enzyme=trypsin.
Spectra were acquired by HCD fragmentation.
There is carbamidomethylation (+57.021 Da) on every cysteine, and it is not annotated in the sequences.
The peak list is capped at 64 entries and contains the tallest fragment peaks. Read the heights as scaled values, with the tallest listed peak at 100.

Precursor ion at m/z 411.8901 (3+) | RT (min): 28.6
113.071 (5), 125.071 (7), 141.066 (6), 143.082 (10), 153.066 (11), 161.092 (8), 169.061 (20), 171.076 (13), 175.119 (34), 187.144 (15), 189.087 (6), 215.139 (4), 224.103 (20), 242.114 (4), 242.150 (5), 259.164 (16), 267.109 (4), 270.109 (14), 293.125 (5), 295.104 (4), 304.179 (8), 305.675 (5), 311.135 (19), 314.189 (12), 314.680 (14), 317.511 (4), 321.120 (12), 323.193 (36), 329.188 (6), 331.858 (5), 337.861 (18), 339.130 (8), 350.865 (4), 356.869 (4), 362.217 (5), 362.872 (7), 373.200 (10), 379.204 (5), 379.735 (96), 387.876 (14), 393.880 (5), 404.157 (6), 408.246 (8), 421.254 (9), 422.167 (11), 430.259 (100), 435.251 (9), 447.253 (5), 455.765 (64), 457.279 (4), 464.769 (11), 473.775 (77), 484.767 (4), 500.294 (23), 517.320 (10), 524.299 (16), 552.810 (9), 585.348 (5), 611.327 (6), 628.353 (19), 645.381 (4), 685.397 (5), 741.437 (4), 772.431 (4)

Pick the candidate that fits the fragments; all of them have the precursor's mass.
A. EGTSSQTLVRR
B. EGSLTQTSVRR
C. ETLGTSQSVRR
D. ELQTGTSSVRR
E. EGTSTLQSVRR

Which one? E, EGTSTLQSVRR. Matched b and y ions per candidate: 5 for A, 5 for B, 6 for C, 4 for D and 10 for E.

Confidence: confident, 99%
Fragment matches: [(161.09, "int(TS-CO)"), (169.06, "b(2)-H2O"), (171.08, "int(TS-H2O)"), (175.12, "y(1)"), (187.14, "int(TL-CO)"), (189.09, "int(TS)"), (215.14, "int(TL)"), (242.15, "int(LQ)"), (259.16, "y(4)^2+"), (270.11, "b(3)-H2O"), (314.68, "y(5)-NH3^2+"), (323.19, "y(5)^2+"), (379.74, "y(6)^2+"), (421.25, "y(7)-H2O^2+"), (430.26, "y(7)^2+"), (464.77, "y(8)-H2O^2+"), (473.78, "y(8)^2+"), (500.29, "y(4)-NH3"), (517.32, "y(4)"), (524.30, "y(9)^2+"), (552.81, "y(10)^2+"), (628.35, "y(5)-NH3"), (645.38, "y(5)"), (741.44, "y(6)-NH3")]